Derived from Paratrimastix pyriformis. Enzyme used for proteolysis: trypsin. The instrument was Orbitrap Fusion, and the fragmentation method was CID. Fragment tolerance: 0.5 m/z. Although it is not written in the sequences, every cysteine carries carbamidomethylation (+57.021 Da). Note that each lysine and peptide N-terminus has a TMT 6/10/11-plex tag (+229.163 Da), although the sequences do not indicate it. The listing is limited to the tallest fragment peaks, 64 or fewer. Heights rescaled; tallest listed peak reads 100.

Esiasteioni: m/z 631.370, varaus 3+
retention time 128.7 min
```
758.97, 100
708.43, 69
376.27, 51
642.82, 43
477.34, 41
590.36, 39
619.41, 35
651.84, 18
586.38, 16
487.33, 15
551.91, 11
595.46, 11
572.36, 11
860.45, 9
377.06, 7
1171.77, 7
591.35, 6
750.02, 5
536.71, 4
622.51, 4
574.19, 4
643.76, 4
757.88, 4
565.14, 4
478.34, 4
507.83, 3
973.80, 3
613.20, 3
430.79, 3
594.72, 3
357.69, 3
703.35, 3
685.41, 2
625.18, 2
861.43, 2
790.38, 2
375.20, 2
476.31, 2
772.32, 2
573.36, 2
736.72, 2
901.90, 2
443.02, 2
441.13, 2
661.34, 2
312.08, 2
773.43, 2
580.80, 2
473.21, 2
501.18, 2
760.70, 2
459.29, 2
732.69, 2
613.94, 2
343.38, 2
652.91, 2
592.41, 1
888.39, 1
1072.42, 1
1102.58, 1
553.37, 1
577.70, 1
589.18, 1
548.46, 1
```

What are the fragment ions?
758.97: b12++ | 708.43: b11++ | 376.27: y1+ | 642.82: b10-H2O++ | 477.34: y2+ | 590.36: y3+ | 651.84: b10++ | 586.38: b9-H2O++ | 487.33: b7++ | 551.91: b8++ | 595.46: b9++ | 860.45: b6+ | 591.35: y3+ 13C | 750.02: b12-H2O++ | 574.19: b3+ | 507.83: y7-H2O++ | 430.79: b6++ | 703.35: y4+ | 685.41: y4-H2O+ | 861.43: b6+ 13C | 790.38: y5+ | 1102.58: b8+

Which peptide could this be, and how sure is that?
#1 NVMSAQIESILTK, probability 0.99